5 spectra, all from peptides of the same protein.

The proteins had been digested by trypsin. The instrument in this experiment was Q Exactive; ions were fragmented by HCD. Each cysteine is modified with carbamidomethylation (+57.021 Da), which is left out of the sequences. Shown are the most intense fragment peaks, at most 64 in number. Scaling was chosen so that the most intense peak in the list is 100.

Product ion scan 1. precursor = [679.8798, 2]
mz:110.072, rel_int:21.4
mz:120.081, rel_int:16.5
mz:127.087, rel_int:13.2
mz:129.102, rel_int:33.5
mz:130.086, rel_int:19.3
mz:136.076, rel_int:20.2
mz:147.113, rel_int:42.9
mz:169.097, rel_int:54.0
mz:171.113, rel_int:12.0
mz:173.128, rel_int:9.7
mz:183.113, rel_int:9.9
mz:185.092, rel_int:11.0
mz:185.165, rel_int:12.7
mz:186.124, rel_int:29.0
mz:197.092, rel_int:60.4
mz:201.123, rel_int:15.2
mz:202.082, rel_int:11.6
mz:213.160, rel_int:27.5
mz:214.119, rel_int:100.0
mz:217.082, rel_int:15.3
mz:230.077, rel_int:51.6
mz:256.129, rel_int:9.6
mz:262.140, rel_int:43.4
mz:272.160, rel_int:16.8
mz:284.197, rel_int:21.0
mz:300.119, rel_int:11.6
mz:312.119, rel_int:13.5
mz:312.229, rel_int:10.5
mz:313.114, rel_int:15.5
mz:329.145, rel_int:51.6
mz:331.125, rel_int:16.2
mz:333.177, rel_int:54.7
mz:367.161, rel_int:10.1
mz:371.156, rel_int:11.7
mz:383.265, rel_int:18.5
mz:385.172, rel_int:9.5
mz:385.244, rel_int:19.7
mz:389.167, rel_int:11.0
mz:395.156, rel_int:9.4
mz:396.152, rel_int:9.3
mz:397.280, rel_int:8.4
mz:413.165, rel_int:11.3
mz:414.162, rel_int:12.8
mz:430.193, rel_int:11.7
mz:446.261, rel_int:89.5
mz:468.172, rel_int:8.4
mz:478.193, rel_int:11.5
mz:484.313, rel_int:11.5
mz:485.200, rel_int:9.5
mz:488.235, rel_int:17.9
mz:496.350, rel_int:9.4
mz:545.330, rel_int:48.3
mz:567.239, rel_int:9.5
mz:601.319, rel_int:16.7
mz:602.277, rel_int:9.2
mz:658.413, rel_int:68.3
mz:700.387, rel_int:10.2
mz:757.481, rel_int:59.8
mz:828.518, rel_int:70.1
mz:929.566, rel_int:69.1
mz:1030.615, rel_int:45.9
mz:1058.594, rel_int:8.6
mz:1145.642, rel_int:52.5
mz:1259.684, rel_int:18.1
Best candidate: VNDTTAVLVLADK - 0.99
Peak identities: y1-18 129.102, y1-17 130.086, y1 147.113, int. AV 171.113, int. VL-28 185.165, a2 186.124, b2-17 197.092, int. ND-28 202.082, int. VL 213.160, b2 214.119, int. DT 217.082, int. ND 230.077, y2 262.140, int. TAV 272.160, int. AVL 284.197, b3-17 312.119, int. VLV 312.229, int. NDT-18 313.114, b3 329.145, int. NDT 331.125, y3 333.177, int. AVLV 383.265, int. TAVL 385.244, int. DTTA 389.167, int. LVLA 397.280, b4-17 413.165, b4 430.193, y4 446.261, y5 545.330, b6 602.277, y6 658.413, y7 757.481, y8 828.518, y9 929.566, y10 1030.615, y11 1145.642, y12 1259.684

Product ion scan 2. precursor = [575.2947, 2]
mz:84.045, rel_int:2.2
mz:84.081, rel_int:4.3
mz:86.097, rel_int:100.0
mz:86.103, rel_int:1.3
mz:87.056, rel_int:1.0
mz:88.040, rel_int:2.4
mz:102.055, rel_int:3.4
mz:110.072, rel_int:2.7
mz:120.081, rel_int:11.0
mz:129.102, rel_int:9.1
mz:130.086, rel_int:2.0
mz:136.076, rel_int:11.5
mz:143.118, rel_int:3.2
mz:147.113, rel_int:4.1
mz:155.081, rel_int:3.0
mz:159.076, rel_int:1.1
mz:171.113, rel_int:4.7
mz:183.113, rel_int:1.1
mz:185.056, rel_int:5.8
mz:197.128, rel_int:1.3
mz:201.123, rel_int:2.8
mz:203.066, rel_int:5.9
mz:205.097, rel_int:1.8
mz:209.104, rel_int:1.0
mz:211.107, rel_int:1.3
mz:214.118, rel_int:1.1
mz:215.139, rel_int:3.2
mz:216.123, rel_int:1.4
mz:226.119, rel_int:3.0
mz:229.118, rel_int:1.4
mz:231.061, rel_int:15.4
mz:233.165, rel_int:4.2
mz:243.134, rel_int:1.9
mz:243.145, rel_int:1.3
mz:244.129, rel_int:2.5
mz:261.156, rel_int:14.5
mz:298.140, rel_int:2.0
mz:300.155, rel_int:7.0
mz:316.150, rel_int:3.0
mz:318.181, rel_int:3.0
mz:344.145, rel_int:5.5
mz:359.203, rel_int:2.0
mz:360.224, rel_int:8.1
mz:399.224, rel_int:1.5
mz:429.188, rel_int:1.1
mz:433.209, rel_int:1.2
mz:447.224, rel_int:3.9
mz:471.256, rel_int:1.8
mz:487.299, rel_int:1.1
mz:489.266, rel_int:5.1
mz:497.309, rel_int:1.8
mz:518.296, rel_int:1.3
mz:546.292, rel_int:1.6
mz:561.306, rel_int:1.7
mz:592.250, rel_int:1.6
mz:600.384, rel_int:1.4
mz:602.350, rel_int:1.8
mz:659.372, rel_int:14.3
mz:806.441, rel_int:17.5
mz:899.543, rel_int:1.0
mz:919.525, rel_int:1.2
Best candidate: DDIFGIEVNK - 0.99
Peak identities: immonium E-18 84.045, immonium K-17 84.081, immonium L/I 86.097, immonium N 87.056, a1 88.040, immonium E 102.055, immonium F 120.081, y1-18 129.102, y1-17 130.086, int. GI-28 143.118, y1 147.113, int. GI 171.113, int. DI-28 201.123, a2 203.066, int. FG 205.097, int. VN 214.118, int. IE-28 215.139, int. DI 229.118, b2 231.061, int. IE 243.134, y2-18 243.145, y2-17 244.129, y2 261.156, int. GIE 300.155, a3 316.150, int. IFG 318.181, b3 344.145, y3 360.224, int. GIEV 399.224, int. DIFG 433.209, int. FGIE 447.224, y4-18 471.256, y4 489.266, y5 602.350, y6 659.372, y7 806.441, y8 919.525

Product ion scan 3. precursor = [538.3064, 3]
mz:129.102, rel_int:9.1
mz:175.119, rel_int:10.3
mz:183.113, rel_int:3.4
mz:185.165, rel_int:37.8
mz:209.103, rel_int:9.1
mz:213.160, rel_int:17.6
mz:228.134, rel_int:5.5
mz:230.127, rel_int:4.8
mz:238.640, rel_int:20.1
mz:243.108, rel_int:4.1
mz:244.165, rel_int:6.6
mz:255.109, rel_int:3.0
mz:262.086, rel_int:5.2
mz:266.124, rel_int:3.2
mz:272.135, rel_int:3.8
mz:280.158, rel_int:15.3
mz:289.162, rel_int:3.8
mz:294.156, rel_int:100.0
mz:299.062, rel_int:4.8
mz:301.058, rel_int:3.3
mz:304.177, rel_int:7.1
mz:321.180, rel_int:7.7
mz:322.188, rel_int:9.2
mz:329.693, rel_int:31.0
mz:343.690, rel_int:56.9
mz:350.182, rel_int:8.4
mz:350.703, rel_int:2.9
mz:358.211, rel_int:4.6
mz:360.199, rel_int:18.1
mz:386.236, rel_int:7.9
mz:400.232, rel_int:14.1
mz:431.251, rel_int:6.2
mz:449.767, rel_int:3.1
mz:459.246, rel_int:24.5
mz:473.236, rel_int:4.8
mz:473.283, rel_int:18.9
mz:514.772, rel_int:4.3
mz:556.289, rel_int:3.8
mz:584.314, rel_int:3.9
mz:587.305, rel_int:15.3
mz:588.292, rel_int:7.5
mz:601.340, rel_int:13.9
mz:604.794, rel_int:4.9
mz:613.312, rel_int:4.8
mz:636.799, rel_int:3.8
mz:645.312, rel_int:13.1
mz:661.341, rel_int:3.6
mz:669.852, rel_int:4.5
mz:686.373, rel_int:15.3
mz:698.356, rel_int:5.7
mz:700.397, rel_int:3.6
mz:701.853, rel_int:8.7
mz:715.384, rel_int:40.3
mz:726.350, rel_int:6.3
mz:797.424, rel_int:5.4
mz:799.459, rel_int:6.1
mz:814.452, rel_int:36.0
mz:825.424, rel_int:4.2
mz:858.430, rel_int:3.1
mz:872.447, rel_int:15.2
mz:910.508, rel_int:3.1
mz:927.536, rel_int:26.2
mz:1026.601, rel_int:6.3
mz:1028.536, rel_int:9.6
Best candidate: HAIHQVIVNQLANR - 0.99
Peak identities: y1 175.119, b2 209.103, int. QV 228.134, b4^2+ 230.127, int. NQ 243.108, int. HQ 266.124, y2-17 272.135, y2 289.162, b5^2+ 294.156, b3-18 304.177, b3 322.188, b6^2+ 343.690, y3 360.199, b7^2+ 400.232, a4 431.251, b8^2+ 449.767, b4 459.246, y4 473.283, y5-17 584.314, b5 587.305, y5 601.340, b6 686.373, y6-17 698.356, y6 715.384, y7-17 797.424, b7 799.459, y7 814.452, y8-17 910.508, y8 927.536, y9 1026.601
Likely also present: IVLNM[+15.9949]GVGDVKDNPK/3 at m/z 538.96, with b2 213.160, y2 244.165, y3 358.211, y4 473.236, y6 700.397, y8 872.447, y10 1028.536

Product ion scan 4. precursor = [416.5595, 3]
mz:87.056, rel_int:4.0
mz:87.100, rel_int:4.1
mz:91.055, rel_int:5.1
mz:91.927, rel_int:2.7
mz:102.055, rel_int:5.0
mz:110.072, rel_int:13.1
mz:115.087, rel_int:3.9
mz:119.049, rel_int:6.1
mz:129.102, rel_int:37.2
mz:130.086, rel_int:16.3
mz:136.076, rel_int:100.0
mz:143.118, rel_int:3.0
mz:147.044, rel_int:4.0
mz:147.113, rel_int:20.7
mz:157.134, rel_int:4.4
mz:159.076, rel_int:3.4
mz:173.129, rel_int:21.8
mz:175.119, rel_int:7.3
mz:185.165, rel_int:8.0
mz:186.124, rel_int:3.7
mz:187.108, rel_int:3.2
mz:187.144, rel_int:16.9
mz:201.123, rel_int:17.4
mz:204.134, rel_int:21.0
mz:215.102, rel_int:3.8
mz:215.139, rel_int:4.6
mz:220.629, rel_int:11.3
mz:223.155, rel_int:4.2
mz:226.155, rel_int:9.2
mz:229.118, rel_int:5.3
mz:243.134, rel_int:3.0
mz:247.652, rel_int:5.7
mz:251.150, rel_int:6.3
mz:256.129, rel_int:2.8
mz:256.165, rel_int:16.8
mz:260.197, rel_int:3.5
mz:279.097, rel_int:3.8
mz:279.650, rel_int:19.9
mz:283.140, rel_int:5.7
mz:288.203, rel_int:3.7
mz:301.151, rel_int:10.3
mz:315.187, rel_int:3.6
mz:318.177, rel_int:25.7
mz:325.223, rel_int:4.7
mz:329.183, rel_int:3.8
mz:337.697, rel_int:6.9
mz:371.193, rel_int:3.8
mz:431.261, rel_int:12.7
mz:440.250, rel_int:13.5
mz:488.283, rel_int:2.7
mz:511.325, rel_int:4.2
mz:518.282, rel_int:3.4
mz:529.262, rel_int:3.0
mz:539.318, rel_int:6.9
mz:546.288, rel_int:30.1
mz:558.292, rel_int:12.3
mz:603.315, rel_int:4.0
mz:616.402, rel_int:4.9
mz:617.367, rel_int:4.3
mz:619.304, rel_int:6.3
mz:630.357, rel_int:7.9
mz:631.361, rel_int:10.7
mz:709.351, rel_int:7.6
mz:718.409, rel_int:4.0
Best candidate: PKVDVYDINGK - 0.99
Peak identities: immonium N 87.056, y1-18 129.102, y1-17 130.086, immonium Y 136.076, y1 147.113, y2-18 186.124, y2-17 187.108, int. DI-28 201.123, y2 204.134, int. VD 215.102, b4^2+ 220.629, b2 226.155, int. DI 229.118, int. YD 279.097, y3-17 301.151, y3 318.177, b3 325.223, y4 431.261, b4 440.250, a5 511.325, y5-17 529.262, b5 539.318, y5 546.288, y6 709.351

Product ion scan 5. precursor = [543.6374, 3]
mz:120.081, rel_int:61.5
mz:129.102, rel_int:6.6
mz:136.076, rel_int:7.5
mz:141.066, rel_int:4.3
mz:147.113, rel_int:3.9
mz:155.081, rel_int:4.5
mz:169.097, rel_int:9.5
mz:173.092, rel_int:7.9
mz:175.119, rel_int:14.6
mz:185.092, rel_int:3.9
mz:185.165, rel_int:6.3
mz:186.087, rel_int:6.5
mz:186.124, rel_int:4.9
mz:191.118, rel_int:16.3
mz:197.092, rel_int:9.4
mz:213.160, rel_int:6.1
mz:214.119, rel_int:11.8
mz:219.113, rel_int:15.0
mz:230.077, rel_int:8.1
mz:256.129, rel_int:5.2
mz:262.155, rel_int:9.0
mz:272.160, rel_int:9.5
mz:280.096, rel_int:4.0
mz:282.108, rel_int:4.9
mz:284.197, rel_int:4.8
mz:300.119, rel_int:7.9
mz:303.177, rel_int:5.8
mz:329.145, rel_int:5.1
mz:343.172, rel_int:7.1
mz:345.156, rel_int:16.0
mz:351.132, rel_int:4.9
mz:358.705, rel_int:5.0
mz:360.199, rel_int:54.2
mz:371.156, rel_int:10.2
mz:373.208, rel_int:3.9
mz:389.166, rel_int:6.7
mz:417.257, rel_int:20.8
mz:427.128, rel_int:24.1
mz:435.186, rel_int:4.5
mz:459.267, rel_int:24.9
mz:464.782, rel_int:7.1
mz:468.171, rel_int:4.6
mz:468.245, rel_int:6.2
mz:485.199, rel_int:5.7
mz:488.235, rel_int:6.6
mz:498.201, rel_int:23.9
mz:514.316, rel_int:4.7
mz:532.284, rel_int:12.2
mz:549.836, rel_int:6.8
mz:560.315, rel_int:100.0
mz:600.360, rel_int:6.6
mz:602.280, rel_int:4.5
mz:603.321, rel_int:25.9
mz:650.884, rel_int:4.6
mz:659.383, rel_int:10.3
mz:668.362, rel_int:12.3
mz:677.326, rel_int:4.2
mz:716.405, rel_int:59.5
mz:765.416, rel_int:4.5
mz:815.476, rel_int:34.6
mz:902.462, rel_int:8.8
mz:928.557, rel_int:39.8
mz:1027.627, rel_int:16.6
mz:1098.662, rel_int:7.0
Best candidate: VNDTTAVLVLADKNR - 0.99
Peak identities: y1 175.119, a2 186.124, b2-17 197.092, b2 214.119, int. TAV 272.160, int. AVL 284.197, b3 329.145, y6^2+ 358.705, int. TTAV 373.208, int. DTTA 389.166, y3 417.257, y8^2+ 464.782, y9^2+ 514.316, y4 532.284, y10^2+ 549.836, y11^2+ 600.360, b6 602.280, y5 603.321, y12^2+ 650.884, y6 716.405, y14^2+ 765.416, y7 815.476, y8 928.557, y9 1027.627, y10 1098.662

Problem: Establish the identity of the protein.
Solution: Large ribosomal subunit protein uL4 (rplD, A3DJH3, Acetivibrio thermocellus).

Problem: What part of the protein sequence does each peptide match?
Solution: PKVDVYDINGK (2-12), DDIFGIEVNK (21-30), HAIHQVIVNQLANR (31-44), VNDTTAVLVLADK (148-160), VNDTTAVLVLADKNR (148-162).

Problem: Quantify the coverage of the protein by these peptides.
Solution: 24% of the protein: 50 of 208 residues.